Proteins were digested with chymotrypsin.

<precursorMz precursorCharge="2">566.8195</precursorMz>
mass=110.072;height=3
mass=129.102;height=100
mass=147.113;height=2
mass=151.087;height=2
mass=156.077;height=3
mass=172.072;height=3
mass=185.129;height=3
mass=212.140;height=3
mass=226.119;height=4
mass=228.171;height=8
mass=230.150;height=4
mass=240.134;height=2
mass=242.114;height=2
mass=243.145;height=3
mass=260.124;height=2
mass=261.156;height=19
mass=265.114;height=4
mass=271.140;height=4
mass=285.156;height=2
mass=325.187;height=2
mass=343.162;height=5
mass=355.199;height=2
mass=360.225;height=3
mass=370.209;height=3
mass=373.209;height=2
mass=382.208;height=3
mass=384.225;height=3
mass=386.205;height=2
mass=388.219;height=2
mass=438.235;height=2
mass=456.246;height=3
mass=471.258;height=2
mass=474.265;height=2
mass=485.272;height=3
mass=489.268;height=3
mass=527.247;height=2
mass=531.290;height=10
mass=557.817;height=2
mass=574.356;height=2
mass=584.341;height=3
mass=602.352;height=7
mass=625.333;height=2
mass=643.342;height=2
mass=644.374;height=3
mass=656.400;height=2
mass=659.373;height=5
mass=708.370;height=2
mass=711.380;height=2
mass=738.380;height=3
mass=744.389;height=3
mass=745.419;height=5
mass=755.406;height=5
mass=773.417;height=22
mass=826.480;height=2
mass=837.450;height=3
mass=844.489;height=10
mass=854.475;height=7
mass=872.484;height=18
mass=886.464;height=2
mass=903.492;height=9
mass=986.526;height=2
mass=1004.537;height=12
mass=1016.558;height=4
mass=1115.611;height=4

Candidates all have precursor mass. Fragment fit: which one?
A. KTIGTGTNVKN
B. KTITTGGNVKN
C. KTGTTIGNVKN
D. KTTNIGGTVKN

C, namely KTGTTIGNVKN.

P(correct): 0.99
Marked peaks: 261.16 y2, 360.23 y3, 474.27 y4, 531.29 y5, 644.37 y6, 745.42 y7, 903.49 y9, 1004.54 y10, 230.15 b2, 388.22 b4, 489.27 b5, 602.35 b6, 659.37 b7, 773.42 b8, 872.48 b9, 243.15 y2-H2O, 886.46 y9-NH3, 986.53 y10-H2O, 212.14 b2-H2O, 370.21 b4-H2O, 471.26 b5-H2O, 584.34 b6-H2O, 755.41 b8-H2O, 854.48 b9-H2O, 574.36 a6, 844.49 a9, 557.82 precursor-H2O 2+, 172.07 int(GN), 228.17 int(VK), 242.11 int(TGT-H2O), 260.12 int(TGT), 271.14 int(GNV), 285.16 int(IGN), 373.21 int(GTTI), 384.23 int(IGNV), 386.21 int(TIGN)